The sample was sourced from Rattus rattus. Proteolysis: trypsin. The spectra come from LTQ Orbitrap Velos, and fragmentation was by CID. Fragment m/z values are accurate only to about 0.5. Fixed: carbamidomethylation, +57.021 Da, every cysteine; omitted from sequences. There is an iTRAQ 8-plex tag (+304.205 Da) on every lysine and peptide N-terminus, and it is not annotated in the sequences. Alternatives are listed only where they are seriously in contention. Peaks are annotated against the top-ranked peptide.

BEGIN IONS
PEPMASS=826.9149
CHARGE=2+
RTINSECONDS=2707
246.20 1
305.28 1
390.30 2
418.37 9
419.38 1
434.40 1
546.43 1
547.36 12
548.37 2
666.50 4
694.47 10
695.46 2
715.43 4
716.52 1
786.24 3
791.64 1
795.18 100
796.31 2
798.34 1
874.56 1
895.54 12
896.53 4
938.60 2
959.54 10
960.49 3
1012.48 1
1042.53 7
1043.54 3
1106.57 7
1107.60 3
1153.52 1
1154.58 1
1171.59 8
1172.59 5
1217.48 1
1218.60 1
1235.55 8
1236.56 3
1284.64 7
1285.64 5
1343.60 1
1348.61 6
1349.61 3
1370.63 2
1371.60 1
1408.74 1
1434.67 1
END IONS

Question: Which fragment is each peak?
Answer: [(246.20, "y2"), (715.43, "y6"), (959.54, "y8"), (1106.57, "y9"), (1235.55, "y10"), (418.37, "b1"), (547.36, "b2"), (694.47, "b3"), (938.60, "b5"), (666.50, "a3"), (419.38, "b1 iso1"), (548.37, "b2 iso1"), (695.46, "b3 iso1"), (716.52, "y6 iso1"), (960.49, "y8 iso1"), (1107.60, "y9 iso1"), (1236.56, "y10 iso1")]

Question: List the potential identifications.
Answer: IEFPM[Oxidation]PNEEAR
Reliability: 99%